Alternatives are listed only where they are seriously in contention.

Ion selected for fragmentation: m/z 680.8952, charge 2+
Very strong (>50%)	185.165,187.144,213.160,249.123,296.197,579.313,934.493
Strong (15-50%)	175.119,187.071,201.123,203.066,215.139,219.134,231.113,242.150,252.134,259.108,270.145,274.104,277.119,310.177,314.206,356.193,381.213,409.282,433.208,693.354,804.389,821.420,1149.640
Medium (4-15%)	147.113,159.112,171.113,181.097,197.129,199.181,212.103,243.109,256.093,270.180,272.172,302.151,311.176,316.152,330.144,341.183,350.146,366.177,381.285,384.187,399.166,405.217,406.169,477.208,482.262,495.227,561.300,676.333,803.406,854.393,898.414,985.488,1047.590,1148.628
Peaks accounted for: 579.313 is y(5) | 185.165 is a(2) | 187.144 is internal TI-CO | 213.160 is b(2) | 296.197 is b(3)-H2O | 934.493 is y(8) | 693.354 is y(6) | 215.139 is internal TI | 314.206 is b(3) | 821.420 is y(7) | 804.389 is y(7)-NH3 | 201.123 is internal VT | 310.177 is y(2) | 270.145 is internal PTA | 381.213 is y(3) | 242.150 is internal IQ | 409.282 is b(4)-H2O | 252.134 is internal PTA-H2O | 1149.640 is y(10) isotope | 433.208 is internal PTAY | 356.193 is internal IQN | 1148.628 is y(10) | 243.109 is internal QN | 561.300 is y(5)-H2O | 197.129 is internal TI-H2O | 147.113 is y(1) | 212.103 is internal NP | 1047.590 is y(9) | 803.406 is y(7)-H2O | 384.187 is internal NPTA | 676.333 is y(6)-NH3 | 482.262 is y(4)
First choice: LVTIIQNPTAYK
Posterior probability: 99%
Could also be: -
Modified residues: none | Molecular formula: C63H105N15O18 | Theoretical neutral mass: 1359.7762 Da | Precursor error: -0.3 ppm | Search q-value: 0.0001 | Protein match: 40S ribosomal protein S18 (MMYC01_207477, A0A175VYB3) | Protein positions: 69-80

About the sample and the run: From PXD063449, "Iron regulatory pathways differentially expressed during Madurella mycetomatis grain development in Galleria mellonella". Sample source (organism): Madurella mycetomatis. Sample conditions: strain: MM55; material: mycelia; treatment: iron limitation; time: 7 days; medium: iron-deplete yeast nitrogen base with glucose and glutamine, pH 6.5; extract: SDS lysate, FASP tryptic digest. The sample was digested using trypsin. The measurements used Q Exactive as the mass spectrometer and HCD for fragmentation.